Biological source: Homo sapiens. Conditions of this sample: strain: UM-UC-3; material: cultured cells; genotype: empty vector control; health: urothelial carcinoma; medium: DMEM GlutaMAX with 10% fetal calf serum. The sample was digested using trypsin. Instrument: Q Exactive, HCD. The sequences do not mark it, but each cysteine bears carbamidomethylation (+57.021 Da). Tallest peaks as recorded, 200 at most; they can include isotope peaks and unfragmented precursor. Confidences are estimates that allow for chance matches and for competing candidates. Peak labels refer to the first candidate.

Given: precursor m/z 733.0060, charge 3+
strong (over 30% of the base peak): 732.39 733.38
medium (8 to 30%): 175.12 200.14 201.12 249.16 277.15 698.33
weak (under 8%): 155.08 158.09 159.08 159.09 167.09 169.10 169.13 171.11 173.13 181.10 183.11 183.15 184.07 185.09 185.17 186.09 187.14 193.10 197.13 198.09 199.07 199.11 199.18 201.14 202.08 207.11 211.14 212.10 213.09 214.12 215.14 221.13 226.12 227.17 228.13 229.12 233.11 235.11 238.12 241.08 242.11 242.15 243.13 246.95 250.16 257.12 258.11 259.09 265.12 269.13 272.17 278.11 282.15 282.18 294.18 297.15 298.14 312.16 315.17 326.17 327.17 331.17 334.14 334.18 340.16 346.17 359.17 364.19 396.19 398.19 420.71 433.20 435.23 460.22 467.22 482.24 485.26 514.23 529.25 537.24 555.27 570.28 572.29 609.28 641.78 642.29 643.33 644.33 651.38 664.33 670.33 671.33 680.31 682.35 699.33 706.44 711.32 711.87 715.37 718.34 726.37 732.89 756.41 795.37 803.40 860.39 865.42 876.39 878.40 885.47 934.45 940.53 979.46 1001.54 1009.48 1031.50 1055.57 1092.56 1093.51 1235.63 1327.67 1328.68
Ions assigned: 698.33 = b9; 359.17 = b4; 699.33 = b9 13C; 233.11 = y2; 212.10 = b3; 670.33 = a9; 331.17 = a4; 155.08 = b2; 979.46 = b12; 795.37 = b10; 1093.51 = b14; 680.31 = b9-H2O; 671.33 = a9 13C; 609.28 = b8-H2O
Possible peptides:
- PGGFPGGGAPPSGGASSGPTIEEVD, probable
PTMs: none
Error: -0.4 ppm
Intensity explained: 12%
From protein: Heat shock cognate 71 kDa protein (HSPA8, P11142)
Protein positions: 622-646
Protein's organism: Homo sapiens
Termini: one end was not made by the enzyme
Residues whose order the peaks leave open: P1-G2, P5-A9, P11-S12, A15-E23, V24-D25